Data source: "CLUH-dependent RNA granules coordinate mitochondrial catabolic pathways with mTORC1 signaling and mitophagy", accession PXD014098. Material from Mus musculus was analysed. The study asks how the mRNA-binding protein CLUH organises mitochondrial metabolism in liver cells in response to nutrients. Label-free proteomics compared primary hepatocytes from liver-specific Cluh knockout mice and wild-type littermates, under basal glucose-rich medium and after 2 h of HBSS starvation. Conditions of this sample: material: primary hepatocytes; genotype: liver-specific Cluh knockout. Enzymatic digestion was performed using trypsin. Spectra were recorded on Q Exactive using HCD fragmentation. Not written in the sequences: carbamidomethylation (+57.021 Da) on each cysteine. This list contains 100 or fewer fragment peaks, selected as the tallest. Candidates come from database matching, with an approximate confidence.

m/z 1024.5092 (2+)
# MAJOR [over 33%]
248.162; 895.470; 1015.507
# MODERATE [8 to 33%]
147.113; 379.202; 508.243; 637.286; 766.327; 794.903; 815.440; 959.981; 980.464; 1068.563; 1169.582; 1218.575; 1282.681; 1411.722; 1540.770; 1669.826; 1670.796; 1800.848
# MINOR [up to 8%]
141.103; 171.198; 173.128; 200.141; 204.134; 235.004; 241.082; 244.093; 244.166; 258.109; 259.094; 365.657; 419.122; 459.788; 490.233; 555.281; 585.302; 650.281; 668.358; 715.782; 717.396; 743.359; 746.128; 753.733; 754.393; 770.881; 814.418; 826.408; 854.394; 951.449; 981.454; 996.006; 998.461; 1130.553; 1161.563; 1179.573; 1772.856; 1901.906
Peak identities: 147.11 [y1], 248.16 [y2], 379.20 [y3], 508.24 [y4], 637.29 [y5], 766.33 [y6], 980.46 [y8], 815.44 [y14²⁺], 895.47 [y15²⁺], 959.98 [y16²⁺], 259.09 [b2], 419.12 [b3], 1068.56 [b9], 1169.58 [b10], 585.30 [b10²⁺], 1282.68 [b11], 1411.72 [b12], 1540.77 [b13], 770.88 [b13²⁺], 1669.83 [b14], 1800.85 [b15], 1901.91 [b16], 951.45 [b16²⁺], 490.23 [y4-H2O], 241.08 [b2-H2O], 826.41 [b14-H2O²⁺], 1772.86 [a15], 1015.51 [p-H2O²⁺]
Putative IDs:
1. EECPAVRLITLEEEMTK - confident
Mass error: +3.5 ppm | Matched intensity: 73% | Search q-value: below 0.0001 | Protein match: Protein disulfide-isomerase (P4hb, P09103) | Position in protein: 312-328 | Organism: Mus musculus | Residues the ladder does not order: P4-I9